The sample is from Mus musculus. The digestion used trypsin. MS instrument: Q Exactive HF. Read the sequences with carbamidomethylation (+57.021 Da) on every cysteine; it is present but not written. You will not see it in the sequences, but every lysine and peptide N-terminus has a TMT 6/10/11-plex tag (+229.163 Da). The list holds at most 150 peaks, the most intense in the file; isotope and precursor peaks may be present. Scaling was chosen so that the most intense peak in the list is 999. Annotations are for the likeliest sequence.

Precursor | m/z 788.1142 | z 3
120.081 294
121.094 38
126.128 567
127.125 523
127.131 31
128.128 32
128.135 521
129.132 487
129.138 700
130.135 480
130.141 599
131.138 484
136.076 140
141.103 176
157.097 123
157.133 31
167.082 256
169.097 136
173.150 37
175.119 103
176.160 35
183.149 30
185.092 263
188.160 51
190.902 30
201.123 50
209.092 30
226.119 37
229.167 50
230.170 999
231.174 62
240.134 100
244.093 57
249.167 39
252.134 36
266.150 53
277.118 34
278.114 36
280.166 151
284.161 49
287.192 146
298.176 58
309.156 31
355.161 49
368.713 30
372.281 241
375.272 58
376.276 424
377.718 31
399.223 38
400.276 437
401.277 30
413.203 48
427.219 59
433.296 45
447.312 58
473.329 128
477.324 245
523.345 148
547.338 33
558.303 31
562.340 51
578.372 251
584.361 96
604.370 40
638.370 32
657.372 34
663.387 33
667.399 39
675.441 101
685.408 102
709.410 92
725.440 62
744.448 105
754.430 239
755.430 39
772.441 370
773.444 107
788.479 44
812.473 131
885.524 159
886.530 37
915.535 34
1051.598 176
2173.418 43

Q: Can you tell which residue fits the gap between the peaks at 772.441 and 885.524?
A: Taking the difference yields 113.083, in agreement with leucine or isoleucine (L/I), residue mass 113.084.

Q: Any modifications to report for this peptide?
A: None.

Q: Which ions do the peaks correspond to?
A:
376.28 → y1
477.32 → y2
578.37 → y3
725.44 → y4
812.47 → y5
1051.60 → y8
287.19 → b1
400.28 → b2
584.36 → b4
685.41 → b5
772.44 → b6
885.52 → b7
667.40 → b5-H2O
754.43 → b6-H2O
372.28 → a2
744.45 → a6
141.10 → internal PA-CO
157.10 → internal PS-CO
167.08 → internal PS-H2O
169.10 → internal PA
185.09 → internal PS
201.12 → internal SI
240.13 → internal PAA
280.17 → internal IPS-H2O
298.18 → internal IPS
399.22 → internal IPST
427.22 → internal PSLE
120.08 → Imm-F
230.17 → intact tag
126.13 → reporter ion
127.13 → reporter ion
127.13 → reporter ion
128.13 → reporter ion
128.14 → reporter ion
129.13 → reporter ion
129.14 → reporter ion
130.14 → reporter ion
130.14 → reporter ion
131.14 → reporter ion
231.17 → intact tag M+1
401.28 → b2 M+1
755.43 → b6-H2O M+1
773.44 → b6 M+1
886.53 → b7 M+1

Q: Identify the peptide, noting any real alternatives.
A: GIPSTSIPSLEPAASFTTK (prob. 99%)

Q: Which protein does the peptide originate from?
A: Phosphatase and actin regulator 4 (Phactr4, Q501J7), residues 293 to 311.

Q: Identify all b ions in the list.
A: b1, b2, b4, b5, b6 and b7.